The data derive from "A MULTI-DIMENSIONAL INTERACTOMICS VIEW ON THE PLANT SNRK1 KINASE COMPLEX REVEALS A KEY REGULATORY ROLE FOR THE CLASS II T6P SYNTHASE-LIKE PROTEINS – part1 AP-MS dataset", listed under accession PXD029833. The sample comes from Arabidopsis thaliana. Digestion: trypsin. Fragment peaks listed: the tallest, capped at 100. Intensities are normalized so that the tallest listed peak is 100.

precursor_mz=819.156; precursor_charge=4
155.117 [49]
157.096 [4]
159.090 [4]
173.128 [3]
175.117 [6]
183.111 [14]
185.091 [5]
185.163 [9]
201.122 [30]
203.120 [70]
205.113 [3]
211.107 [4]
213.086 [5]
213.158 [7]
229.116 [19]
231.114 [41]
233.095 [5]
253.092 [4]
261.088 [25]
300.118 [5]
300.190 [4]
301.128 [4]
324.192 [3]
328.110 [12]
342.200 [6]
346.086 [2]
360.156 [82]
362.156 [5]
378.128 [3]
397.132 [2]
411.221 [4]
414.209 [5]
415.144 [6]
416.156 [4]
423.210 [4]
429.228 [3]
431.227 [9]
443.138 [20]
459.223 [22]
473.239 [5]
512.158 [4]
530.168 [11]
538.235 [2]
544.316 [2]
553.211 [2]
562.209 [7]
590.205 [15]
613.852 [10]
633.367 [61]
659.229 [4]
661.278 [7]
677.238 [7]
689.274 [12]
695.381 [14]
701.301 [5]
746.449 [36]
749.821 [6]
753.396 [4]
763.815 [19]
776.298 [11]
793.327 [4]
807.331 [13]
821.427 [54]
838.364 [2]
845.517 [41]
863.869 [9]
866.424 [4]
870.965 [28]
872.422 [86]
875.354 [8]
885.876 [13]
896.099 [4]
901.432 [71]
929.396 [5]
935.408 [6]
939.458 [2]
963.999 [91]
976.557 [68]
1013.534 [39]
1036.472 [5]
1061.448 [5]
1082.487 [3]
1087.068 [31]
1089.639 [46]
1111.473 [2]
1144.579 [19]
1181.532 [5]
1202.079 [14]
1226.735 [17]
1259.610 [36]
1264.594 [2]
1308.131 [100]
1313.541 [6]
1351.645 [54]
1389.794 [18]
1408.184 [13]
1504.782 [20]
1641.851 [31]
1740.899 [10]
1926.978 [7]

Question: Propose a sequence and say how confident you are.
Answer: VMEVISPDDDFVWVHDYHLMVLPTFLR
Match probability: 99%
Close rivals: none

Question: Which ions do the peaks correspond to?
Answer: 1308.131 = y21++ | 963.999 = y15++ | 872.422 = y21+++ | 360.156 = b3 | 901.432 = y22+++ | 203.120 = a2 | 976.557 = y8 | 633.367 = y5 | 1351.645 = y22++ | 821.427 = y13++ | 1089.639 = y9 | 231.114 = b2 | 845.517 = y7 | 1013.534 = y16++ | 746.449 = y6 | 1259.610 = y20++ | 1641.851 = y13 | 1087.068 = y17++ | 201.122 = int IS | 870.965 = y14++ | 261.088 = int ME | 459.223 = b4 | 443.138 = int PDDD | 1504.782 = y12 | 1144.579 = y18++ | 229.116 = int EV | 590.205 = int PDDDF | 183.111 = int IS-H2O | 695.381 = y11++ | 1408.184 = y23++ | 328.110 = int PDD | 689.274 = int PDDDFV | 1740.899 = y14 | 613.852 = y10++ | 431.227 = a4 | 185.163 = int VI-CO | 1926.978 = y15 | 213.158 = int VI | 342.200 = int EVI | 415.144 = int SPDD | 175.117 = y1 | 233.095 = int ME-CO | 473.239 = int MEVI | 300.118 = int SPD | 213.086 = int PD | 185.091 = int SP | 414.209 = int YHL | 253.092 = int HD | 159.090 = immonium W | 211.107 = int EV-H2O | 300.190 = int VIS | 301.128 = int YH | 423.210 = int WVH | 157.096 = int SP-CO | 416.156 = int HDY | 378.128 = int DDF | 173.128 = int IS-CO | 429.228 = int EVIS | 553.211 = int HDYH | 538.235 = int WVHD | 346.086 = int DDD

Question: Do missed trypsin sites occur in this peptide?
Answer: No missed cleavages.

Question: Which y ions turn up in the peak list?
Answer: y1, y5, y6, y7, y8, y9, y10, y11, y12, y13, y14, y15, y16, y17, y18, y20, y21, y22 and y23.

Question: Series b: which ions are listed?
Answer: b2, b3 and b4.